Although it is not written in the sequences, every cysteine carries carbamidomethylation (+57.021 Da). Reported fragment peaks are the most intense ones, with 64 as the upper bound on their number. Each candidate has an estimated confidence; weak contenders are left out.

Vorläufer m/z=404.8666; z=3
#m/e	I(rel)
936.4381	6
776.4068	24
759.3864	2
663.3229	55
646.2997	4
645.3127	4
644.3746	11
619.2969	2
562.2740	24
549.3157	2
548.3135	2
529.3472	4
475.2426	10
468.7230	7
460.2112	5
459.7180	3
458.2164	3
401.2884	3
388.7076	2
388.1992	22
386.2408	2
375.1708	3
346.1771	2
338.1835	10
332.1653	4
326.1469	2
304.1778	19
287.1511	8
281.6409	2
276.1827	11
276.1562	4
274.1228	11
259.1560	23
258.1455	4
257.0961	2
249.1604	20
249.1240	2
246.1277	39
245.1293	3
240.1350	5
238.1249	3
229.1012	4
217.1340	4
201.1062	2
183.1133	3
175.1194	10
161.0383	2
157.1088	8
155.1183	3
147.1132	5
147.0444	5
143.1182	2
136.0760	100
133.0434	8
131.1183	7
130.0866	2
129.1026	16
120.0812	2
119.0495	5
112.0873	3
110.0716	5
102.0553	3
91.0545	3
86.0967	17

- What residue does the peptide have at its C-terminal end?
  Arginine (R).

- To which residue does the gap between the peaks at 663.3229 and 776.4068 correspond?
  It works out to 113.0839, which fits leucine or isoleucine (L/I) (residue mass 113.0841).

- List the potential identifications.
  1) YLCLTSHYR [secure]

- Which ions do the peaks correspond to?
  136.08 imm. Y
663.32 y5
246.13 internal-LC-CO
776.41 y6
562.27 y4
249.16 a2
86.10 imm. L/I
274.12 internal-LC
338.18 y2
175.12 y1
475.24 y3
133.04 imm. C(cam)
157.11 y1-H2O
468.72 y7++
936.44 y7
460.21 y7-NH3++
110.07 imm. H
646.30 y5-NH3
645.31 y5-H2O
332.17 y5++
458.22 y3-NH3
459.72 y7-H2O++
238.12 y3++
375.17 internal-CLT
112.09 imm. R-NH3
388.71 y6++
281.64 y4++
326.15 internal-TSH
759.39 y6-NH3

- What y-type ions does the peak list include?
  y1, y2, y3, y4, y5, y6 and y7.

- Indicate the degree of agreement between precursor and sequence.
  By calculation the m/z is 404.8659, which means an error of +1.8 ppm.